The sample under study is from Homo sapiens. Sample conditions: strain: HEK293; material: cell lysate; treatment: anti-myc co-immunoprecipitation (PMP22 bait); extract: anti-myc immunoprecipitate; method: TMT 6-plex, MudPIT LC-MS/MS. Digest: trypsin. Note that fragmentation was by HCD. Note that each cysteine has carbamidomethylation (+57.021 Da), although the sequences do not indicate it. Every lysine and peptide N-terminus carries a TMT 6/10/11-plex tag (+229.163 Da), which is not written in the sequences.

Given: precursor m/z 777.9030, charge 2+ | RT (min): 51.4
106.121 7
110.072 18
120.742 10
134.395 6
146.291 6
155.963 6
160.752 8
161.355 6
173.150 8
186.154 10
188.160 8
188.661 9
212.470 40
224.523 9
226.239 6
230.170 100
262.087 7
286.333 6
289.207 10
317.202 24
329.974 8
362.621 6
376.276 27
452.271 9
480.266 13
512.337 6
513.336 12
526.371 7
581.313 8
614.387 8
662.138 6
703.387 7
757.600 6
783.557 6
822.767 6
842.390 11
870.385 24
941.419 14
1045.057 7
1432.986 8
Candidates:
1. SYTCEATHK | 99%
Formula: C61[13C]8H109N15[15N]2O21S
Monoisotopic mass: 1553.7914 Da
Precursor error: +0.0 ppm
Matched intensity: 55%
Cleavages seen: 7 of 8
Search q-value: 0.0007
Termini: one end was not made by the enzyme
Order not shown by the fragments: C4-E5
Peak labels: 230.170 (cleaved tag) | 376.276 (y1) | 317.202 (b1) | 870.385 (b5) | 110.072 (immonium H) | 941.419 (b6) | 480.266 (b2) | 513.336 (y2) | 842.390 (a5) | 289.207 (a1) | 452.271 (a2) | 581.313 (b3) | 614.387 (y3)